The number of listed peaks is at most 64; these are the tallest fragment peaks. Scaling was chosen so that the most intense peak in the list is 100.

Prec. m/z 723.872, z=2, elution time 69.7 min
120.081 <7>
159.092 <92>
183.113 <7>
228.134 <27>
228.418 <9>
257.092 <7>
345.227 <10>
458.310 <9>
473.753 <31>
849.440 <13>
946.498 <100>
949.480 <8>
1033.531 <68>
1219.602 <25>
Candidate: GAVWSPFEDILGR - 0.99
Share of listed intensity explained: 92%
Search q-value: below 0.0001
Species: Caulobacter vibrioides
Annotation: 946.50 [y8], 159.09 [Imm-W], 1033.53 [y9], 473.75 [y8++], 228.13 [b3], 1219.60 [y10], 849.44 [y7], 345.23 [y3], 458.31 [y4], 120.08 [Imm-F]

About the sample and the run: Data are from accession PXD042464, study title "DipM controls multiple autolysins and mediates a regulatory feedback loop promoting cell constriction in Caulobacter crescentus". The sample material stems from Caulobacter vibrioides. Experimental condition: strain: NA1000 derivative; material: cells; extract: anti-FLAG co-immunoprecipitation after formaldehyde crosslinking. Proteins were subjected to digestion with trypsin. Note that the data were acquired on Q Exactive Plus with HCD fragmentation.